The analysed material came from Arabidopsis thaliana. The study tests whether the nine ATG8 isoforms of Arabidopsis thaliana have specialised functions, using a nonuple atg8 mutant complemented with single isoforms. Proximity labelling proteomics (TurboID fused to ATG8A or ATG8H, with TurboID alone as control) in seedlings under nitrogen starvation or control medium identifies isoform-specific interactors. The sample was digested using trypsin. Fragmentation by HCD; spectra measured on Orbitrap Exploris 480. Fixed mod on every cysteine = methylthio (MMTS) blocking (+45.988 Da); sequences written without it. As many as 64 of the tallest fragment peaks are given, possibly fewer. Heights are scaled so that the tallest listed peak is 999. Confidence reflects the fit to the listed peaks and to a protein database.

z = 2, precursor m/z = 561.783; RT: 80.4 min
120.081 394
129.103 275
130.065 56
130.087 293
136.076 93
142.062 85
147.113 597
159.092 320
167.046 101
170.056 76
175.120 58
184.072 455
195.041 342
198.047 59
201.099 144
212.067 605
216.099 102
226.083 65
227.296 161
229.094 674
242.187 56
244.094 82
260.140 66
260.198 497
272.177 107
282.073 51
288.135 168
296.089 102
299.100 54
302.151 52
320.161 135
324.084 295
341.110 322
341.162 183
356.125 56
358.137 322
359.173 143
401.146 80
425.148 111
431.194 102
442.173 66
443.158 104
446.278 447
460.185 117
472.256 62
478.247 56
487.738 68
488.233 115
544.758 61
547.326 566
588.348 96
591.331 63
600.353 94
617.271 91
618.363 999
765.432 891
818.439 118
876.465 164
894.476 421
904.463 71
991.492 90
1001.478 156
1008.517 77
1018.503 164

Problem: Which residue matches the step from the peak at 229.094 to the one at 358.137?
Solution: The peaks are 129.043 apart, matching glutamate (E) with residue mass 129.043.

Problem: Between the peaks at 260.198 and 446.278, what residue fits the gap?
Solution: With a residue mass of 186.079, tryptophan (W) matches the gap of 186.080.

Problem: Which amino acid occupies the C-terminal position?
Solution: Residue: lysine (K).

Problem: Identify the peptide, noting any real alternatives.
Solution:
  NNEFATWLK (99%)

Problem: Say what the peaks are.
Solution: 147.113 is y1 +K; 260.198 is y2 +L; 446.278 is y3 +W; 547.326 is y4 +T; 618.363 is y5 +A; 765.432 is y6 +F; 894.476 is y7 +E; 1008.517 is y8 +N; 229.094 is b2 +NN; 358.137 is b3 +E; 129.103 is y1-H2O; 130.087 is y1-NH3; 242.187 is y2-H2O; 600.353 is y5-H2O; 876.465 is y7-H2O; 991.492 is y8-NH3; 212.067 is b2-NH3; 341.110 is b3-NH3; 201.099 is a2; 216.099 is int(NE-CO); 226.083 is int(NE-H2O); 244.094 is int(NE); 260.140 is int(TW-CO); 288.135 is int(TW); 302.151 is int(FAT-H2O); 320.161 is int(FAT); 341.162 is int(ATW-H2O); 359.173 is int(ATW); 472.256 is int(ATWL); 120.081 is immonium F; 159.092 is immonium W